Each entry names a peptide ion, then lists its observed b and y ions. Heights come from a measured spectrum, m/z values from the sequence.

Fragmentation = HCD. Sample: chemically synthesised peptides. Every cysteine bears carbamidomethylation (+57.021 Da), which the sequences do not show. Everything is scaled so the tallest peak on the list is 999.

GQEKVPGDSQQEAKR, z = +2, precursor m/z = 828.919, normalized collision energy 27
175.119  50 <y1>
186.087  45 <b2>
315.130  98 <b3>
443.225  152 <b4>
542.293  599 <b5>
631.352  44 <y5>
759.411  44 <y6>
811.394  71 <b8>
846.443  91 <y7>
1115.544  999 <y10>
1214.612  132 <y11>

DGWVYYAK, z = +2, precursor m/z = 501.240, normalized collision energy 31
147.113  231 <y1>
173.056  149 <b2>
218.150  469 <y2>
359.135  280 <b3>
381.213  416 <y3>
415.216  78 <y6^2>
458.203  57 <b4>
544.277  959 <y4>
643.345  999 <y5>
829.424  207 <y6>
886.446  118 <y7>

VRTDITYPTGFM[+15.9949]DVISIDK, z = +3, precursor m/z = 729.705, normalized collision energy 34
147.113  314 <y1>
256.177  32 <b2>
262.140  384 <y2>
343.695  60 <b6^2>
375.224  111 <y3>
462.256  447 <y4>
472.251  416 <b4>
542.273  30 <y9^2>
575.340  248 <y5>
585.336  261 <b5>
621.308  33 <y11^2>
669.834  168 <y12^2>
674.408  131 <y6>
686.383  696 <b6>
789.435  233 <y7>
849.446  999 <b7>
936.471  163 <y8>
1104.568  92 <b10>
1140.561  117 <y10>
1241.608  79 <y11>
1338.661  41 <y12>

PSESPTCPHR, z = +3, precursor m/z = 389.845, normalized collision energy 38
175.119  777 <y1>
185.092  191 <b2>
205.119  130 <y3^2>
312.178  233 <y2>
384.185  112 <y6^2>
401.167  490 <b4>
409.231  999 <y3>
569.261  393 <y4>
670.309  184 <y5>
767.362  252 <y6>

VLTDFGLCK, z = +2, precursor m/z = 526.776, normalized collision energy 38
147.113  613 <y1>
213.160  460 <b2>
307.143  999 <y2>
370.176  68 <y6^2>
420.228  163 <y3>
477.242  371 <y8^2>
477.249  371 <y4>
624.317  575 <y5>
739.344  215 <y6>
840.392  625 <y7>
953.476  114 <y8>

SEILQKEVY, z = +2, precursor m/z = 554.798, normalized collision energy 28
182.081  841 <y1>
217.082  999 <b2>
281.150  147 <y2>
330.166  454 <b3>
350.205  17 <b6^2>
390.219  23 <y6^2>
410.192  9 <y3>
414.727  173 <b7^2>
443.250  116 <b4>
446.761  70 <y7^2>
464.261  24 <b8^2>
538.287  263 <y4>
571.309  91 <b5>
666.346  337 <y5>
699.404  72 <b6>
779.430  497 <y6>
828.446  668 <b7>
892.514  313 <y7>
927.515  485 <b8>
1021.556  5 <y8>